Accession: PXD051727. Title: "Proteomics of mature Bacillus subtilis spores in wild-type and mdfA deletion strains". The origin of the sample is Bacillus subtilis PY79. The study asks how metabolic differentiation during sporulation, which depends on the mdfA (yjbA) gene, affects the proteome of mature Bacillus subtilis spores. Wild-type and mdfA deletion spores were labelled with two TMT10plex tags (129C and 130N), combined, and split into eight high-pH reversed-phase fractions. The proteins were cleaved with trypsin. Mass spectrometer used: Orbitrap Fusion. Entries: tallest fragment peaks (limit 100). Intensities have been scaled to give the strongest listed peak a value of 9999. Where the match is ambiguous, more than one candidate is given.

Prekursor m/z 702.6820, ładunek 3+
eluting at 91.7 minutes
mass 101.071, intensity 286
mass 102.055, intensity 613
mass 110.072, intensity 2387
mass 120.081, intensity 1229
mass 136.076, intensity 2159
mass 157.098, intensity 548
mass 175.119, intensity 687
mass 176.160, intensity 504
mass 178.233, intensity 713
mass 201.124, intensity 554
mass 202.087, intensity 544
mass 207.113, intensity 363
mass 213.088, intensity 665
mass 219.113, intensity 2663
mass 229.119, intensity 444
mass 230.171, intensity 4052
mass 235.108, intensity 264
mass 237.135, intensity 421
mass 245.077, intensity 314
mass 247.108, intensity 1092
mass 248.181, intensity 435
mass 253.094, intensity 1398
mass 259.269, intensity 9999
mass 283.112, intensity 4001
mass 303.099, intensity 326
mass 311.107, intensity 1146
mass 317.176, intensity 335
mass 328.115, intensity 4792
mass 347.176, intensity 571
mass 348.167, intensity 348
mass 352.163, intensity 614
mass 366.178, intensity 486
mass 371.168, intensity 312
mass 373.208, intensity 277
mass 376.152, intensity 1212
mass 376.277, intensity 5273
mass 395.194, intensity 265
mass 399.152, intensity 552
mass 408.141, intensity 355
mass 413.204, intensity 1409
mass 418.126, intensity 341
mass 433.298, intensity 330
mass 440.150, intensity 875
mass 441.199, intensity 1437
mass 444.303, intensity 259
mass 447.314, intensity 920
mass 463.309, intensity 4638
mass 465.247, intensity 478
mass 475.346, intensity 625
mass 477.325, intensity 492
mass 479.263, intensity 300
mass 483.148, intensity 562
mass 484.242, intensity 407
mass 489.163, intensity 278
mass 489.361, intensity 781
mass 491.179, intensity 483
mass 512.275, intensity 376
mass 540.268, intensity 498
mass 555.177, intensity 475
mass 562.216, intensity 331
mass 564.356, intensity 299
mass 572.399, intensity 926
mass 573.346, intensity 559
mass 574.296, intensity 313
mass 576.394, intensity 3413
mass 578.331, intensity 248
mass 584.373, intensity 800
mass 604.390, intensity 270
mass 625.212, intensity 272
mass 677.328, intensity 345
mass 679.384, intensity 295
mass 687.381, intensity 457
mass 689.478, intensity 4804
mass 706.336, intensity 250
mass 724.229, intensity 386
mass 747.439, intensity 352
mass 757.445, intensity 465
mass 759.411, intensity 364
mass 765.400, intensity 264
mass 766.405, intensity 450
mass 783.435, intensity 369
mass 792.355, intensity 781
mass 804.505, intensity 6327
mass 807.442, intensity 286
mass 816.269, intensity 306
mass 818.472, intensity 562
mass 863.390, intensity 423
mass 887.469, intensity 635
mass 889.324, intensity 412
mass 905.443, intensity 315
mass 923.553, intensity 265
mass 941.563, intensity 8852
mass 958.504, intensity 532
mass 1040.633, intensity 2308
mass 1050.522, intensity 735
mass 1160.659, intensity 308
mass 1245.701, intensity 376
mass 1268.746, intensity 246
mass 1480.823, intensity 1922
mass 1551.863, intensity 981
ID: M(ox)YEDAPDDIVHDLLSK(tmt)
Match confidence: high
Also possible: nothing close
Modified residues: oxidation on M1 and a TMT 6/10/11-plex tag on K16
Calculated mass: 2105.0190 Da
Precursor error: +2.5 ppm
Intensity explained: 64%
Backbone bonds with an ion: 12 of 15
Protein match: Uncharacterized zinc protease YmxG (ymxG, Q04805)
Organism: Bacillus subtilis
Neutral mass: 2105.024 Da
Explained peaks: {"imm E": 102.055, "imm H": 110.072, "imm Y": 136.076, "internal LS": 201.124, "internal PD": 213.088, "internal DI": 229.119, "cleaved tag": 230.171, "internal VH": 237.135, "internal ED": 245.077, "b_2-64": 247.108, "internal HD": 253.094, "a_2": 283.112, "b_2": 311.107, "internal PDD": 328.115, "internal VHD": 352.163, "internal HDL": 366.178, "b_3-64": 376.152, "y_1": 376.277, "internal DAPD": 399.152, "internal YED": 408.141, "b_3": 440.150, "internal PDDI": 441.199, "y_2": 463.309, "internal DIVH": 465.247, "internal HDLL": 479.263, "b_4-64": 491.179, "internal PDDIV": 540.268, "b_4": 555.177, "b_5-64": 562.216, "y_3": 576.394, "internal PDDIVH": 677.328, "y_4": 689.478, "y_5": 804.505, "b_8-64": 889.324, "y_6-18": 923.553, "y_6": 941.563, "y_7": 1040.633, "y_9": 1268.746, "y_11": 1480.823, "y_12": 1551.863}